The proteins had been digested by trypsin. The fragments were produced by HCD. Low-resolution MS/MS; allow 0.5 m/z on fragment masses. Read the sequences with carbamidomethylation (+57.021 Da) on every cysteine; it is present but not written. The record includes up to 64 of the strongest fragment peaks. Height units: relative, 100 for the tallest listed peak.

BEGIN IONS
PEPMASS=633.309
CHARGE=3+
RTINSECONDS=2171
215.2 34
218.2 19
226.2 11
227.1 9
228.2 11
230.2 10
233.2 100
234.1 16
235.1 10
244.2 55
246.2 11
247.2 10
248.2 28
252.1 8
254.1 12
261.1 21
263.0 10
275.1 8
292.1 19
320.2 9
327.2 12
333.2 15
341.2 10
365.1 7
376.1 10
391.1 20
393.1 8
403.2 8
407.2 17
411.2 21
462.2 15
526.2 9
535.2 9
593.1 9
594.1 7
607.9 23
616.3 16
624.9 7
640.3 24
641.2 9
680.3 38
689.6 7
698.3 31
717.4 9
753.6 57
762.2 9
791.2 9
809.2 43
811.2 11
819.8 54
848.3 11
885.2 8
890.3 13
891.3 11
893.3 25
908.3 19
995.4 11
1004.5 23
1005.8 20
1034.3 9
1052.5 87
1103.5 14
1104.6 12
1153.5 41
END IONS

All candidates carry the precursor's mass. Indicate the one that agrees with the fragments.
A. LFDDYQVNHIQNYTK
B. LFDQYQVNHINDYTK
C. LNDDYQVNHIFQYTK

B; LFDQYQVNHINDYTK.

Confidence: near certain
Explained peaks: y2 248.2, y3 411.2, y4 526.2, y5 640.3, y8 1004.5, y9 1103.5, y10++ 616.3, y11++ 698.3, y13++ 819.8, b2 261.1, b3 376.1, y2-H2O 230.2, y3-H2O 393.1, a2 233.2, y5 13C 641.2